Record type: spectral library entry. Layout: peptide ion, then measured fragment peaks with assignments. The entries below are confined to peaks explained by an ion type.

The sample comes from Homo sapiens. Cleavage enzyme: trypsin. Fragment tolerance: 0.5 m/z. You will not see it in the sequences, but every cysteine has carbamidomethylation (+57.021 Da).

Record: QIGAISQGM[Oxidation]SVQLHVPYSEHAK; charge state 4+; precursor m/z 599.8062
282.20	4	b3-NH3
465.18	8	b5-H2O
483.22	4	b5
567.02	15	y15+++
590.97	100	y10++
638.87	75	y17+++
655.01	19	y11++
676.51	54	y18+++
704.59	10	y12++
719.34	13	y20+++
748.13	26	y13++
821.59	12	y14++
831.28	8	y7
850.06	47	y15++
Confidence in the match: 0.99

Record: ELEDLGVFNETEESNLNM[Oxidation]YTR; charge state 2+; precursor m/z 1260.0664
700.22	100	y5
756.17	32	b7
927.43	28	y7
1014.44	96	y8
1016.96	40	y17++
1128.56	36	b10-H2O
1130.22	31	y19-H2O++
1143.32	94	y9
1144.49	29	y9 isotope
1505.63	70	b13
1616.64	68	y13
1617.65	46	y13 isotope
1763.68	98	y14
1764.71	59	y14 isotope
Confidence in the match: 0.99